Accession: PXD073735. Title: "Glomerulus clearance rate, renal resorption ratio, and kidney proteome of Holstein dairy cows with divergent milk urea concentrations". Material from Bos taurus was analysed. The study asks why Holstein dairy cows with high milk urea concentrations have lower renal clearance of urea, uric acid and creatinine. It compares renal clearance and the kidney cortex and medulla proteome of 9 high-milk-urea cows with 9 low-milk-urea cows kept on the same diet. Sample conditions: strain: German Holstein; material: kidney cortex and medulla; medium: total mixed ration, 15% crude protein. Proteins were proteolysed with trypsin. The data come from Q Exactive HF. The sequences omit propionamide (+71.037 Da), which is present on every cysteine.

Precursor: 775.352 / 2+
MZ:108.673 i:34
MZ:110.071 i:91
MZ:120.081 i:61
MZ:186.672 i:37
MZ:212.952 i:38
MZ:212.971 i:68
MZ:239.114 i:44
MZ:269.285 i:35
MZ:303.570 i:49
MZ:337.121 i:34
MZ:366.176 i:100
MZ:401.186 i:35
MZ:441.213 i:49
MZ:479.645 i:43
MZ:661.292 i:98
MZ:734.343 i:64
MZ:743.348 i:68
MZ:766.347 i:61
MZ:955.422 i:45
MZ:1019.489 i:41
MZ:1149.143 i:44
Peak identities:
mz,ion
441.213,y3 +FM[+15.9949]K
955.422,y8
661.292,y11(2+) +HTQ
366.176,b3 +EVH
743.348,precursor-CH4SO(2+)
766.347,precursor-H2O(2+)
239.114,internal HT
110.071,Imm-H
120.081,Imm-F
Leading candidate: EVHTQAENAEFM[+15.9949]K
Conf.: highly likely
Close rivals: nothing close
Modified residues: oxidation on M12 | Formula: C65H100N18O24S | Calculated mass: 1548.6879 Da | Bonds covered: 4 of 12 | Protein: Heme oxygenase 1 (HMOX1, Q5E9F2) | Location: 24-36 | Species: Bos taurus | Order taken from the database: E1-V2, T4-Q5, A6-E10, F11-K13